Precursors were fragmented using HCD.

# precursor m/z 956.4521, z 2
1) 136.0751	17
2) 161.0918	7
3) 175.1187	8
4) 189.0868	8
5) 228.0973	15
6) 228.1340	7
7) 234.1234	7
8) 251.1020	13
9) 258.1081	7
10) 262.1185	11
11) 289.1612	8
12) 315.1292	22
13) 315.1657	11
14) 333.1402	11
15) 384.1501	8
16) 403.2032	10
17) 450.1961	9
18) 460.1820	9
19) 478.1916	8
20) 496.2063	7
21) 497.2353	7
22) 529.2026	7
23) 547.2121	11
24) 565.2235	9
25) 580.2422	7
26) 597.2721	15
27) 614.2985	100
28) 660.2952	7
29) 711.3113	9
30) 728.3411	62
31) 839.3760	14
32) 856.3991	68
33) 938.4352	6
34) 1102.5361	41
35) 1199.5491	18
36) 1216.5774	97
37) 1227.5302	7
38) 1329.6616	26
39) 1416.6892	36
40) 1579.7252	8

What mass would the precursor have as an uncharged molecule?
Computed: 1910.890 Da. Method: (m/z − 1.00728) × 2.

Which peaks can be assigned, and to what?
[(175.1187, "y1 +R"), (289.1612, "y2 +N"), (403.2032, "y3 +N"), (614.2985, "y5 +PN"), (728.3411, "y6 +N"), (856.3991, "y7 +Q"), (1102.5361, "y9 +FV"), (1216.5774, "y10 +N"), (1329.6616, "y11 +I"), (1416.6892, "y12 +S"), (189.0868, "b2 +ST"), (333.1402, "b4 +GS"), (496.2063, "b5 +Y"), (597.2721, "y5-NH3"), (711.3113, "y6-NH3"), (839.3760, "y7-NH3"), (938.4352, "y8-NH3"), (1199.5491, "y10-NH3"), (228.0973, "b3-H2O"), (315.1292, "b4-H2O"), (478.1916, "b5-H2O"), (565.2235, "b6-H2O"), (161.0918, "a2"), (228.1340, "internal-IN"), (234.1234, "internal-NF-CO"), (251.1020, "internal-SY"), (262.1185, "internal-NF"), (315.1657, "internal-SIN"), (136.0751, "immonium Y")]

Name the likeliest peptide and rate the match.
STGSYSINFVQNPNNNR (high, 99%)

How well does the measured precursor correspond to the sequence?
Error +1.3 ppm vs. calculated m/z 956.4508.